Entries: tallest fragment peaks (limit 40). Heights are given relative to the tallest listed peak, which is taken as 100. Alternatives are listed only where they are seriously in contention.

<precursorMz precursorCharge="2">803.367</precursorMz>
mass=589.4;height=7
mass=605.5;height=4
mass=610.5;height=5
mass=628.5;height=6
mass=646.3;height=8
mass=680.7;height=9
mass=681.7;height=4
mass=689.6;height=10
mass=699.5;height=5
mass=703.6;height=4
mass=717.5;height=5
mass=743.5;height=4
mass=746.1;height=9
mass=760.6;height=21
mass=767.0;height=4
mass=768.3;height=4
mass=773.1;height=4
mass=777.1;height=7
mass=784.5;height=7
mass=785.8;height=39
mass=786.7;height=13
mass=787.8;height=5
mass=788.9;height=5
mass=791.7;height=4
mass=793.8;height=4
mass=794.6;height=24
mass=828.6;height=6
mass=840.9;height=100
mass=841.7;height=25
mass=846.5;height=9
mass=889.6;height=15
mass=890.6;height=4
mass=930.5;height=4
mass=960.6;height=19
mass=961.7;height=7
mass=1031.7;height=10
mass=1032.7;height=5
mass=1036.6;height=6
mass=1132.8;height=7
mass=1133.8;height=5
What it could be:
#1 DLSGTTAAEGNGNGWR (0.99)
Modifications: none
Chemical formula: C65H100N22O26
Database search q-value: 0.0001
Source protein: CAF17 C-terminal domain-containing protein (SELMODRAFT_120802, D8SMW0)
Organism: Selaginella moellendorffii
Measured neutral mass: 1604.719 Da
Residues the ladder does not order: L2-T5, G12-R16
Fragment ions: 589.4 y5+ | 703.6 y6+ | 760.6 y7+ | 889.6 y8+ | 960.6 y9+ | 1031.7 y10+ | 1132.8 y11+ | 746.1 y15++ | 717.5 b8+ | 846.5 b9+ | 743.5 y7-NH3+ | 680.7 y14-H2O++ | 628.5 b7-H2O+ | 699.5 b8-H2O+ | 828.6 b9-H2O+ | 689.6 y14++ or a8+ | 794.6 prec-H2O++ | 890.6 y8+ 13C | 961.7 y9+ 13C | 1032.7 y10+ 13C | 1133.8 y11+ 13C

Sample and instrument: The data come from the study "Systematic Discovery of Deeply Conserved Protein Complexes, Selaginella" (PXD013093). The biological source of the sample is Selaginella moellendorffii. Protease: trypsin. Acquired on Orbitrap Fusion Lumos. Fragment m/z values are accurate only to about 0.5.